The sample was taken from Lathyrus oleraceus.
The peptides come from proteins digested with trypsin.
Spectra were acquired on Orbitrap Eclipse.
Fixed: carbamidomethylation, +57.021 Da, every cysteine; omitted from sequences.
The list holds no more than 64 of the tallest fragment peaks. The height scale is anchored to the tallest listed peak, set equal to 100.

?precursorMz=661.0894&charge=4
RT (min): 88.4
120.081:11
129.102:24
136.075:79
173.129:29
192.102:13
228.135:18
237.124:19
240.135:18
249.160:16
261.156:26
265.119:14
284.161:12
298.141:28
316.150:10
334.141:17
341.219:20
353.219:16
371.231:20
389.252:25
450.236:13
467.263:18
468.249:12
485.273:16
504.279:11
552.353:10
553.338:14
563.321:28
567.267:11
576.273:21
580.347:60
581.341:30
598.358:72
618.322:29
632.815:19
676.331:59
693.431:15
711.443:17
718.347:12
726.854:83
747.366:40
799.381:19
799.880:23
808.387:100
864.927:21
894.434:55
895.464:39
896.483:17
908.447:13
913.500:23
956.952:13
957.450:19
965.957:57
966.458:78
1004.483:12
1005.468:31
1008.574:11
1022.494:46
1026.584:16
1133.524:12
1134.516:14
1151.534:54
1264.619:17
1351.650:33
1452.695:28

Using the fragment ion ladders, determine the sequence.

Precursor neutral mass is 2640.328 Da (m/z 661.0894, charge state 4+).

The y ladder begins at 19.018 (water plus a proton) and is read from the C-terminus:
y2 261.156: +242.138 = a gap consistent with E + L/I, or K + N
y3 389.252: +128.096 = K
y4 504.279: +115.027 = D
y5 618.322: +114.043 = N
y6 747.366: +129.044 = E
y7 894.434: +147.068 = F
y8 1022.494: +128.060 = Q
y9 1151.534: +129.040 = E
y10 1264.619: +113.085 = L/I
y11 1351.650: +87.031 = S
y12 1452.695: +101.045 = T
How far from the last y ion to MH+? 1188.64 = an open gap

b ions in order from the N-terminus, measured from a proton (1.007):
b ion 371.231: +370.224 = an open gap
b ion 485.273: +114.042 = N
b ion 598.358: +113.085 = L/I
b ion 711.443: +113.085 = L/I
b ion 913.500: +202.057 = a gap consistent with D + S
b ion 1026.584: +113.084 = L/I

Across the two ladders, b 1026.584 to the complement of y 1452.695: 163.06 = Y

What the steps support is [gap 370.224]NLL[gap 202.057]LYTSLEQFENDK[gap 242.138]; they leave the rest open. L is written for L/I.

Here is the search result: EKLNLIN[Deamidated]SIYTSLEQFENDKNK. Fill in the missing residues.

370.224: EKL, 370.222 by calculation
202.057: N[Deamidated]S, 202.059 by calculation
242.138: NK, 242.138 by calculation
Total: 2640.328 Da calculated, 2640.328 Da from the precursor.

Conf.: 98%
Ion assignments:
y13^2: 808.387
y12^2: 726.854
imm. Y: 136.075
y16^2 M+1: 966.458
b5: 598.358
b5-18: 580.347
y11^2: 676.331
y16^2: 965.957
y7: 894.434
y9: 1151.534
y8: 1022.494
y6: 747.366
y11: 1351.650
y8-17: 1005.468
y5: 618.322
internal IN[Deamidated]S-18: 298.141
y12: 1452.695
y2: 261.156
y3: 389.252
y1-18: 129.102
y13-17^2: 799.880
b8: 913.500
y14^2: 864.927
y9^2: 576.273
b3: 371.231
internal LNL: 341.219
y16-17^2: 957.450
y10^2: 632.815
internal YT-28: 237.124
y13-18^2: 799.381
b2-18: 240.135
internal LN: 228.135
b4-18: 467.263
y10: 1264.619
b6: 711.443
b8-17: 896.483
b4: 485.273
b9: 1026.584
b3-18: 353.219
b6-18: 693.431
internal YT: 265.119
y9-17: 1134.516
y15^2: 908.447
y16-18^2: 956.952
y9-18: 1133.524
y12-17^2: 718.347
y8-18: 1004.483
b4-17: 468.249
imm. F: 120.081
y4: 504.279
y9-18^2: 567.267
b9-18: 1008.574
internal IN[Deamidated]S: 316.150